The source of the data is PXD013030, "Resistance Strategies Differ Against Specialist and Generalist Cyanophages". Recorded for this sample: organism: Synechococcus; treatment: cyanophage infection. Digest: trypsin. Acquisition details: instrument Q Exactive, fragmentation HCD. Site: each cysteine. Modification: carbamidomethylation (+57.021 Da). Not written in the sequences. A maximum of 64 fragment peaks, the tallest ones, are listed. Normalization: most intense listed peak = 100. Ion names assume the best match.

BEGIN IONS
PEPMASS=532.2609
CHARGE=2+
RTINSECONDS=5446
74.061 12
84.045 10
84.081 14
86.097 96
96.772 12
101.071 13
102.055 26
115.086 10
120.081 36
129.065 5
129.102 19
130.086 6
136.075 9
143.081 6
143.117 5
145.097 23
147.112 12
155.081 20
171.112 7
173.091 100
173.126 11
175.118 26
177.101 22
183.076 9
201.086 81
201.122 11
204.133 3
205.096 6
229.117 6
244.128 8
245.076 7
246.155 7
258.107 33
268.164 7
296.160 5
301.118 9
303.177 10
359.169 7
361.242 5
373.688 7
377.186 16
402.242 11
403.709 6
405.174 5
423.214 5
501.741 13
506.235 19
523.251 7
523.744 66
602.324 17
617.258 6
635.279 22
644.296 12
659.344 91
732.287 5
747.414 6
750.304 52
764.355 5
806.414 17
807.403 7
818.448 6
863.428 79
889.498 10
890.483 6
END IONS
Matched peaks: 175.118 y1; 303.177 y2; 402.242 y3; 602.324 y5; 659.344 y6; 806.414 y7; 403.709 y7^2; 863.428 y8; 201.086 b2; 258.107 b3; 405.174 b4; 423.214 y8-H2O^2; 183.076 b2-H2O; 173.091 a2; 523.251 precursor-H2O^2; 523.744 precursor-NH3^2; 129.065 GA internal; 177.101 GF-CO internal; 201.122 EV-CO internal; 205.096 GF internal; 229.117 EV internal; 84.045 immonium E-H2O; 101.071 immonium Q; 102.055 immonium E; 120.081 immonium F
Peptide: AEGFGAEVQR
Certainty: high
Modifications: none; Formula: C45H70N14O16; Calculated mass: 1062.5094 Da; Error: -2.0 ppm; Explained intensity: 58%; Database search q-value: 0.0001